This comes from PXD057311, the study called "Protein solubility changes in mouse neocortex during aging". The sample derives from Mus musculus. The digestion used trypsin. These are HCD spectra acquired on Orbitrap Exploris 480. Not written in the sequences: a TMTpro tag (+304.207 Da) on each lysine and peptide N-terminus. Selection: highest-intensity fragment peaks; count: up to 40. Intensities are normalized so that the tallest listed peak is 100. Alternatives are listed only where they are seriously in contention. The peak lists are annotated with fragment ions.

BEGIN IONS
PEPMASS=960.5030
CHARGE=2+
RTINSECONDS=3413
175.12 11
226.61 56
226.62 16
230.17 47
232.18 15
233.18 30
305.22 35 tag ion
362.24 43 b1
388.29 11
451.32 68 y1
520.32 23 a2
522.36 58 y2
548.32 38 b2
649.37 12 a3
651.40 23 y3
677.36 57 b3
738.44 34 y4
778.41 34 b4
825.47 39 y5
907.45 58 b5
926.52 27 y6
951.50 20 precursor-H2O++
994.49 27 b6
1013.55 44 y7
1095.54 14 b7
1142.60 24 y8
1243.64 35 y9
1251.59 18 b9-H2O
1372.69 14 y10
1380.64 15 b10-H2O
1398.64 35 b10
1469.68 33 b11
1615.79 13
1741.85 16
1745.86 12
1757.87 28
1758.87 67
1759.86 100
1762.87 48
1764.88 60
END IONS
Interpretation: GWETESTSSEAK
Conf.: 99%
Precursor mass error: +7.6 ppm
Share of listed intensity explained: 61%
Precursor neutral mass: 1918.991 Da
Residues the ladder does not order: none